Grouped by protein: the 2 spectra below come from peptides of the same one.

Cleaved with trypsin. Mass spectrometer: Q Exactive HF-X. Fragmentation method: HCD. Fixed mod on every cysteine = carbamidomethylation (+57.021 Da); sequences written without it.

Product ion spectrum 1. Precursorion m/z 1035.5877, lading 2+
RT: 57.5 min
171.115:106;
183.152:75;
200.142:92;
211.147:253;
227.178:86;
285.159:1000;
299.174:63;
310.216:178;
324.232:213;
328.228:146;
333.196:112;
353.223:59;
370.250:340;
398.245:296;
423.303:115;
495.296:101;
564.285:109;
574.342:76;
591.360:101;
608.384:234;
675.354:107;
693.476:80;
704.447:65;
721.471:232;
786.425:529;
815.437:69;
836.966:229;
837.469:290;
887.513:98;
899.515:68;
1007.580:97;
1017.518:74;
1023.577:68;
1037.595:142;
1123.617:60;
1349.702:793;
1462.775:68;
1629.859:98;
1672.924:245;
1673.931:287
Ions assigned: 333.196 y2 | 574.342 y4 | 786.425 y6 | 899.515 y7 | 1349.702 y11 | 675.354 y11++ | 1462.775 y12 | 1672.924 y14 | 836.966 y14++ | 171.115 b2 | 285.159 b3 | 398.245 b4 | 495.296 b5 | 608.384 b6 | 721.471 b7 | 591.360 b6-NH3 | 704.447 b7-NH3 | 370.250 a4 | 693.476 a7 | 183.152 internal-LP-CO | 211.147 internal-LP | 227.178 internal-LI | 299.174 internal-ANL | 324.232 internal-LPL | 564.285 internal-PESHI | 837.469 y14++ M+1 | 1673.931 y14 M+1
Candidate peptides:
#1 VANLPLIPESHIPDQLWK	99%

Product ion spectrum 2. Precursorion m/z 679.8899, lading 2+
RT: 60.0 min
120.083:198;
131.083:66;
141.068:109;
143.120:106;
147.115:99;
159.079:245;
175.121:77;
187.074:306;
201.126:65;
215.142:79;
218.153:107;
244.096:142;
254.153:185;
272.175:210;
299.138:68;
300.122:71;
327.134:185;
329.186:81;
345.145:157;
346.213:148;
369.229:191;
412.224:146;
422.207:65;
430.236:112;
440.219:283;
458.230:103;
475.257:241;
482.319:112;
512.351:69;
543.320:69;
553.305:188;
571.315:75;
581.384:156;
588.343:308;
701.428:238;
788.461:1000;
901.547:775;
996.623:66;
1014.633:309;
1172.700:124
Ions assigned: 147.115 y1 | 218.153 y2 | 346.213 y3 | 475.257 y4 | 588.343 y5 | 701.428 y6 | 788.461 y7 | 901.547 y8 | 1014.633 y9 | 1172.700 y11 | 187.074 b2 | 244.096 b3 | 345.145 b4 | 458.230 b5 | 571.315 b6 | 201.126 y2-NH3 | 329.186 y3-NH3 | 996.623 y9-H2O | 327.134 b4-H2O | 440.219 b5-H2O | 553.305 b6-H2O | 159.079 a2 | 430.236 a5 | 543.320 a6 | 215.142 internal-TL
Candidate peptides:
#1 GEGTLLSILEQAK	99%

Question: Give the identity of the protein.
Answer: Putative pyruvate, phosphate dikinase regulatory protein (RAK27_04905, A0AAW9K6T9, Carnobacterium maltaromaticum).

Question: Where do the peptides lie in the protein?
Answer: GEGTLLSILEQAK (46-58), VANLPLIPESHIPDQLWK (172-189).

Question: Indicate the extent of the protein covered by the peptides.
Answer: 31 out of 276 residues (11%).